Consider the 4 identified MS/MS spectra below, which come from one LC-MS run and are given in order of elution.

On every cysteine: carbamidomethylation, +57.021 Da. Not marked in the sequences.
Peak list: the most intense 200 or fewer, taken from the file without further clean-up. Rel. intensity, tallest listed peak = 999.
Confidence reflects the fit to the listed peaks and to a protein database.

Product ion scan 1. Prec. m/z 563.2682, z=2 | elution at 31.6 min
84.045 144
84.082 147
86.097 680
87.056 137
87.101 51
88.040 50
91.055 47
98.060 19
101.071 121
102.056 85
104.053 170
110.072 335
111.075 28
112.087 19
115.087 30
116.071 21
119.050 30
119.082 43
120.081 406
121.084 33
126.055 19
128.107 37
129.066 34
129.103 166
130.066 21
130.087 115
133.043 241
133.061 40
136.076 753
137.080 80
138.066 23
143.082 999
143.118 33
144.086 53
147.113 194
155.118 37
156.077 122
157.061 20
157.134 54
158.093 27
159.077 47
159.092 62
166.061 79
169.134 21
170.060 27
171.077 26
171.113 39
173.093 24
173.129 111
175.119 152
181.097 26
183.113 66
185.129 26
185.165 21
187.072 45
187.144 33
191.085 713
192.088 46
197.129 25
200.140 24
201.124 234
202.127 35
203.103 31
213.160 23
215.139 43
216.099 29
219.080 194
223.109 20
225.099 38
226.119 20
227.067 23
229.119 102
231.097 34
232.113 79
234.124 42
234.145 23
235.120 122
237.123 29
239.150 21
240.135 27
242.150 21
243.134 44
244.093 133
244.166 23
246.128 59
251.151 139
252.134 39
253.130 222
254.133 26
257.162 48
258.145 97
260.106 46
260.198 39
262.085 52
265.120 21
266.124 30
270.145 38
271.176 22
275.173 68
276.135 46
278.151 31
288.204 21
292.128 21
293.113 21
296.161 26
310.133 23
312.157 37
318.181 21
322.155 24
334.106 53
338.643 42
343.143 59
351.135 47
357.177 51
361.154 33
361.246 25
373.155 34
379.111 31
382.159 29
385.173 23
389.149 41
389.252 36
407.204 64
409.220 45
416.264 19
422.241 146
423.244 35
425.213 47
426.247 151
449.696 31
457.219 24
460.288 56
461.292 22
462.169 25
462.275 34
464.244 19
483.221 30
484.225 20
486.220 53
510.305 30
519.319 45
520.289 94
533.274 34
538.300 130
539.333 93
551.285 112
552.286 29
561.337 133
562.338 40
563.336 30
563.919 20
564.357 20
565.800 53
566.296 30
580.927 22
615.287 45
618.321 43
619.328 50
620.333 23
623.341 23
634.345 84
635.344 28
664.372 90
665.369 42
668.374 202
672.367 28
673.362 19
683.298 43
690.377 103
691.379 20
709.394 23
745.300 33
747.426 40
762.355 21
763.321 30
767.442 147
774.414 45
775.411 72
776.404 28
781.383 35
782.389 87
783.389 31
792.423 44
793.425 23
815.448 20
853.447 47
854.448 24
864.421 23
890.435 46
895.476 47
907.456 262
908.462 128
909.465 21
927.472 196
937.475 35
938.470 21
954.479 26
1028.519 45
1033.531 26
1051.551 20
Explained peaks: y1 (147.113), y2 (260.198), y3 (361.246), y5 (519.319), y6 (634.345), y7 (747.426), y8 (907.456), b2 (219.080), b3 (379.111), y1-18 (129.103), y1-17 (130.087), y8-17 (890.435), a2 (191.085), internal CLD (389.149), imm(K-17) (84.082), imm(L/I) (86.097), imm(D) (88.040), imm(M) (104.053), imm(C(cam)) (133.043), imm(L/I) isotope (87.101), a2 isotope (192.088), y6 isotope (635.344), y8 isotope (908.462), y8 2nd isotope (909.465)
Peptide matches:
1. SMCLDGTTLK 95%
Looks chimeric with: SMDQIEFQK (2+, m/z 563.27): y2 (275.173), b3 (334.106), y3 (422.241), b4 (462.169), y4 (551.285), y5 (664.372), y6 (792.423)

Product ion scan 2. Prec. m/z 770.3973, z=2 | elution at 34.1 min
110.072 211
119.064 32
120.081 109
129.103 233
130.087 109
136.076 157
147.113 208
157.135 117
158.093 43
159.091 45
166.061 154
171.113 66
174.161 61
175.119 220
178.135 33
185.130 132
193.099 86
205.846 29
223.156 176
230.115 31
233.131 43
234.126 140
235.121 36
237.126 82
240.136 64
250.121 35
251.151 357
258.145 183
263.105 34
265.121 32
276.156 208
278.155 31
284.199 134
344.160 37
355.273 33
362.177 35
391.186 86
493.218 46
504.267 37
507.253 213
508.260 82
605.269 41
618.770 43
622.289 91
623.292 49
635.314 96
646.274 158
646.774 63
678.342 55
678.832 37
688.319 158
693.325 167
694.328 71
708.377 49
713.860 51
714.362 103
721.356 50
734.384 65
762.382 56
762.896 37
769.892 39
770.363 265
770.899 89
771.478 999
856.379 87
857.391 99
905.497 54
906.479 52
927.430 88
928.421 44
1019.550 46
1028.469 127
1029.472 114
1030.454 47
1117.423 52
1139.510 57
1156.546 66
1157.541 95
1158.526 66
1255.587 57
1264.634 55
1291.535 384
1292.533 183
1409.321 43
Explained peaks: y1 (147.113), y2 (276.156), y3 (391.186), y4 (504.267), y5 (635.314), y6 (734.384), y12^2+ (678.342), y13^2+ (713.860), b2 (185.130), b7 (693.325), b9 (905.497), b12 (1264.634), y1-18 (129.103), y1-17 (130.087), y2-18 (258.145), a2 (157.135), imm(H) (110.072), b7 isotope (694.328)
Peptide matches:
1. IAAGENHLVMLDEK 99%

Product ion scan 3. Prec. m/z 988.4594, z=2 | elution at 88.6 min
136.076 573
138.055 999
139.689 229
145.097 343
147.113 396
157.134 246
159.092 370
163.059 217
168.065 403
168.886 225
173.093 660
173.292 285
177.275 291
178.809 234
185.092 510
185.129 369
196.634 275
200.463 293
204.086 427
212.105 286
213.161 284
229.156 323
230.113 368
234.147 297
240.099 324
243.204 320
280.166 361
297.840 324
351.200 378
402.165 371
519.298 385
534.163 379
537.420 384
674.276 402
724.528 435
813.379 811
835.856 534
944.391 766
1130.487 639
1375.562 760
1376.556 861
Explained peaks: y1 (147.113), y2 (234.147), y9 (1130.487), y11 (1375.562), b2 (173.093), a2 (145.097), imm(W) (159.092), y11 isotope (1376.556)
Peptide matches:
1. TALTTIMNWMTFTDDSK 90%

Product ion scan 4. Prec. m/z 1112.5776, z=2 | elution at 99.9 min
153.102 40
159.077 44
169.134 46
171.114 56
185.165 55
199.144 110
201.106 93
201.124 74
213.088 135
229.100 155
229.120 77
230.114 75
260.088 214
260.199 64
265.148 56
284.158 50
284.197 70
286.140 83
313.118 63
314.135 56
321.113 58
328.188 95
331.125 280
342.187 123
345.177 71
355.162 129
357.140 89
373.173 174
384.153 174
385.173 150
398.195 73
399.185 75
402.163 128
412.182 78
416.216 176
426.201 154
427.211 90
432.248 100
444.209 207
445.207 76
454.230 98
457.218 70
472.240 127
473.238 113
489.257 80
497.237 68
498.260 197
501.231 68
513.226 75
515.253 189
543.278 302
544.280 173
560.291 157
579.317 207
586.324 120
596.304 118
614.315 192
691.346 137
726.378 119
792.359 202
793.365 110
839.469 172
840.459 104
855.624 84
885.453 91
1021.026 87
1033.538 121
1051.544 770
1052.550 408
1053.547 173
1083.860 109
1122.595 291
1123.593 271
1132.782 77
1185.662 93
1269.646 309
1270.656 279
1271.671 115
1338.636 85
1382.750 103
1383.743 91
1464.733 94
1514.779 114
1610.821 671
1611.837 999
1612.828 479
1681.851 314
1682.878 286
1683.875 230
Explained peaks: y2 (260.199), y4 (432.248), y5 (579.317), y6 (726.378), y7 (839.469), y9 (1051.544), y10 (1122.595), y11 (1269.646), y12 (1382.750), y14 (1610.821), y15 (1681.851), y19^2+ (1033.538), b2 (159.077), b4 (331.125), b5 (444.209), b6 (543.278), b7 (614.315), b4-18 (313.118), b5-18 (426.201), b7-18 (596.304), a5 (416.216), a7 (586.324), internal SGD (260.088), internal LVA (284.197), internal GDL (286.140), internal DLV (328.188), internal PML (342.187), internal SGDL (373.173), internal PDLF (473.238), internal PMLF (489.257), internal PMLFA (560.291), b6 isotope (544.280), y9 isotope (1052.550), y9 2nd isotope (1053.547), y10 isotope (1123.593), y11 isotope (1270.656), y11 2nd isotope (1271.671), y12 isotope (1383.743), y14 isotope (1611.837), y14 2nd isotope (1612.828)
Peptide matches:
1. ASGDLVAPMLFAPDLFFGDLK 99%

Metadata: Digestion was done with trypsin. Fragmented by HCD.